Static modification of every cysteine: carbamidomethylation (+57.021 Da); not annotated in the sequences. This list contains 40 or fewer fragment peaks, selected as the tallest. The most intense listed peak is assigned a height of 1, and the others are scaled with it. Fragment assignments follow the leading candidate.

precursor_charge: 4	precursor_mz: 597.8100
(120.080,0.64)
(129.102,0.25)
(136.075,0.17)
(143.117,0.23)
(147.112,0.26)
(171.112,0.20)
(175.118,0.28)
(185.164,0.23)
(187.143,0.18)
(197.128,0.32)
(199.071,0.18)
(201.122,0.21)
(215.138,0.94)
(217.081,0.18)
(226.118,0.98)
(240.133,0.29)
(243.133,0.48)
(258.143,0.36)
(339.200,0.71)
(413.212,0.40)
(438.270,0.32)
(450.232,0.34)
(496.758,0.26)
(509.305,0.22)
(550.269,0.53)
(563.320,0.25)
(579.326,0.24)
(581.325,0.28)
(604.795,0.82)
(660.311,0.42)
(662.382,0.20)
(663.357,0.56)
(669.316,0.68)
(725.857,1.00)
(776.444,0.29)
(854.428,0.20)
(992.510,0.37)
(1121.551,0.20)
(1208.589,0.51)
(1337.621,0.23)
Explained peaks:
* 147.112 = y1+
* 413.212 = y3+
* 550.269 = y4+
* 663.357 = y5+
* 776.444 = y6+
* 992.510 = y8+
* 496.758 = y8++
* 1121.551 = y9+
* 1208.589 = y10+
* 604.795 = y10++
* 1337.621 = y11+
* 669.316 = y11++
* 725.857 = y12++
* 854.428 = y15++
* 243.133 = b2+
* 581.325 = b5+
* 129.102 = y1-H2O+
* 258.143 = y2-H2O+
* 660.311 = y11-H2O++
* 450.232 = b4-H2O+
* 563.320 = b5-H2O+
* 662.382 = b6-H2O+
* 215.138 = a2+
* 143.117 = int. VA-CO
* 171.112 = int. VA
* 199.071 = int. ES-H2O
* 217.081 = int. ES
* 226.118 = int. PQ
* 339.200 = int. LPQ
* 438.270 = int. PQLV
* 509.305 = int. PQLVA
Likeliest peptide: ELPQLVASVIESESEILHHEK selected as M+1 (prob. 0.90)
Modified residues: none
Bonds covered: 13 of 20
Source protein: E3 ubiquitin-protein ligase UBR4 (UBR4, Q5T4S7)
Protein positions: 48-68
Neutral mass: 2387.211 Da (M+1 peak)

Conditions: Sample organism: Homo sapiens. The sample: run type: fraction series; strain: HEK293; material: cells; dose: 1 mg peptide; fraction: 02. For digestion, trypsin was used. Frag. method: HCD.